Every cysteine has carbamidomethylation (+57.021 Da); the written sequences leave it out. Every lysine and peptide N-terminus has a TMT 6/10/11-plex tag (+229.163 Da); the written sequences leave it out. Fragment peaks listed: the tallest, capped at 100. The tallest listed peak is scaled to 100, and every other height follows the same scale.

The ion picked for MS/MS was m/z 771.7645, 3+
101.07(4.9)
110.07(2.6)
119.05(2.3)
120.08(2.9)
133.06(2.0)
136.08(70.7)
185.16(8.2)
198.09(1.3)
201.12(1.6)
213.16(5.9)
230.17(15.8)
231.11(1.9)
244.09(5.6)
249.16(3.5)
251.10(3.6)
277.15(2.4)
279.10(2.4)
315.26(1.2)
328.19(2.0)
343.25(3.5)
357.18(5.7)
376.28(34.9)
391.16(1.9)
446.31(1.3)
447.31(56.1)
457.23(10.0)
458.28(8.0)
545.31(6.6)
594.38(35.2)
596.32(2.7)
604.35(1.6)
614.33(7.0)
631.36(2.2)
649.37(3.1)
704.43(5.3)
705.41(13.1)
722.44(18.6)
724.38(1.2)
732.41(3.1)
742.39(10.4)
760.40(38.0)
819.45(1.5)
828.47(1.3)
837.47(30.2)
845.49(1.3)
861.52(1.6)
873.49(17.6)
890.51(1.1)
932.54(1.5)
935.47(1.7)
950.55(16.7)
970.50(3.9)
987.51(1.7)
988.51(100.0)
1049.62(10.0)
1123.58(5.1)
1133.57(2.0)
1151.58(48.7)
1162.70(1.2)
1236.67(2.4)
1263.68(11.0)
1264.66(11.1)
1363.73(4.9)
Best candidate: IDSSQLDYIVIDQFAK 99%
Theoretical neutral mass: 2312.2670 Da
Explained intensity: 92%
Cleavages seen: 14 of 15
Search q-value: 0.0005
Neutral mass: 2312.272 Da
Order not fixed by the main ion series: S4-Q5
Fragment assignments: 376.28 [y1]; 447.31 [y2]; 594.38 [y3]; 722.44 [y4]; 837.47 [y5]; 950.55 [y6]; 1049.62 [y7]; 1162.70 [y8]; 343.25 [b1]; 458.28 [b2]; 545.31 [b3]; 760.40 [b5]; 873.49 [b6]; 988.51 [b7]; 1151.58 [b8]; 1264.66 [b9]; 1363.73 [b10]; 704.43 [y4-18]; 705.41 [y4-17]; 819.45 [y5-18]; 932.54 [y6-18]; 614.33 [b4-18]; 742.39 [b5-18]; 970.50 [b7-18]; 1133.57 [b8-18]; 315.26 [a1]; 732.41 [a5]; 845.49 [a6]; 1123.58 [a8]; 1236.67 [a9]; 185.16 [int IV-28]; 213.16 [int IV]; 244.09 [int DQ]; 249.16 [int YI-28]; 251.10 [int DY-28]; 277.15 [int YI]; 279.10 [int DY]; 328.19 [int VID]; 357.18 [int QLD]; 391.16 [int DQF]; 101.07 [imm Q]; 120.08 [imm F]; 136.08 [imm Y]; 230.17 [whole tag]

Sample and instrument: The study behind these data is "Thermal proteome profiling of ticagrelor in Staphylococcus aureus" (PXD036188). Sample source (organism): Staphylococcus aureus. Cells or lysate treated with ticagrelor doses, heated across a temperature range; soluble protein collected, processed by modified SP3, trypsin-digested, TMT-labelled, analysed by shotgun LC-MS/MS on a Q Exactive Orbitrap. Protease: trypsin. Acquired on Q Exactive.